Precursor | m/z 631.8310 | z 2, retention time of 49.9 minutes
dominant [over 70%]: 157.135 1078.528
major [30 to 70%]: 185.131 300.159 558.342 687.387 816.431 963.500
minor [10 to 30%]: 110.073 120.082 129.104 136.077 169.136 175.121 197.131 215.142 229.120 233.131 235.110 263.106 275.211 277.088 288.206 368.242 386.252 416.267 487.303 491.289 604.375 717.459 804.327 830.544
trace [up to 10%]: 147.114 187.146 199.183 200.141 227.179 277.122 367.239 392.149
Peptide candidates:
1. ALDFEEAAQLR	0.99
PTMs: none | Molecular formula: C55H87N15O19 | Error: +13.6 ppm | Intensity explained: 69% | Backbone bonds with an ion: 9 of 10 | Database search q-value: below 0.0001 | From protein: UvrABC system protein B (uvrB, A0AB35FXK9) | Residues: 648-658 | Species: Leuconostoc gelidum | Neutral mass: 1261.647 Da | Residues whose order the peaks leave open: A1-L2
Matched peaks: {"175.121": "y1", "288.206": "y2", "416.267": "y3", "487.303": "y4", "558.342": "y5", "687.387": "y6", "816.431": "y7", "963.500": "y8", "1078.528": "y9", "185.131": "b2", "300.159": "b3", "157.135": "a2", "229.120": "internal LD", "235.110": "internal DF-CO", "263.106": "internal DF", "277.122": "internal FE", "392.149": "internal DFE", "120.082": "imm(F)"}
Apparently also in the isolation window: M[Oxidation]EANLDNPYILITDKK, charge 3, m/z 632.00; its peaks: y1 147.114, y2 275.211, b2 277.088, y4 491.289, y5 604.375, y6 717.459, b7 804.327, y7 830.544

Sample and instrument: Experimental condition: material: bacterial cells; medium: meat simulation medium; time: exponential growth phase. Enzyme used for proteolysis: trypsin. These are HCD spectra acquired on Q Exactive HF-X.